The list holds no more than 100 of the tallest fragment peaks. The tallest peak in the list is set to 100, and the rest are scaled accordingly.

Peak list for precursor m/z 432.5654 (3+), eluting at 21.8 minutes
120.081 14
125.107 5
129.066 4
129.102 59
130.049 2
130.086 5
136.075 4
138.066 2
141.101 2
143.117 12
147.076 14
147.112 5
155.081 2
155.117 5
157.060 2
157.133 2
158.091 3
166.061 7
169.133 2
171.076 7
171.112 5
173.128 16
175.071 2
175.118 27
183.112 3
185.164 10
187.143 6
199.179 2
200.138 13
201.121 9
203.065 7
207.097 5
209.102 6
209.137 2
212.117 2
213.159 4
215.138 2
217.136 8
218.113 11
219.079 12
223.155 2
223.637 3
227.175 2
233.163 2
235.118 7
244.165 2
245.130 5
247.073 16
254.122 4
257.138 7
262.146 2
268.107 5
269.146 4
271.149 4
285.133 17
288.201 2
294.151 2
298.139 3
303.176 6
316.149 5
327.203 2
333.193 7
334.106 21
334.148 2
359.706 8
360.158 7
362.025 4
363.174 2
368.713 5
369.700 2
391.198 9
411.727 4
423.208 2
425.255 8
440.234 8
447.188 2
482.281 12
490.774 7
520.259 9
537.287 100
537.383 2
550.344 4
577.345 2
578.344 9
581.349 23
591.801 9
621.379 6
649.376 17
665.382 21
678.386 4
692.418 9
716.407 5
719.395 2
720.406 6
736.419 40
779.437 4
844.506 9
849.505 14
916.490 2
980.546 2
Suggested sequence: LSDMLAKPHQR 99%
Elemental formula: C55H94N18O16S; Precursor mass error: -5.6 ppm; Intensity explained: 42%; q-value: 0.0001; Organism: Mus musculus; Residues whose order the peaks leave open: none
Marked peaks:
y1	175.118
y2	303.176
y3	440.234
y4	537.287
y4^2	269.146
y5	665.382
y5^2	333.193
y6	736.419
y6^2	368.713
y7	849.505
y7^2	425.255
y8	980.546
y8^2	490.774
y10^2	591.801
b2	201.121
b3	316.149
b4	447.188
y1-NH3	158.091
y3-NH3	423.208
y4-NH3	520.259
y6-NH3	719.395
b2-H2O	183.112
b3-H2O	298.139
a2	173.128
internal-SDM	334.106
internal-DML	360.158
internal-PHQ	363.174

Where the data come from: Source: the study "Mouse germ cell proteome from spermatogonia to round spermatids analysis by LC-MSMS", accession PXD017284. Species sampled: Mus musculus. Sample details: material: male germ cells; fraction: fraction 5. Peptides were generated by digestion with trypsin. Tandem mass spectra were obtained on Q Exactive HF by means of HCD fragmentation.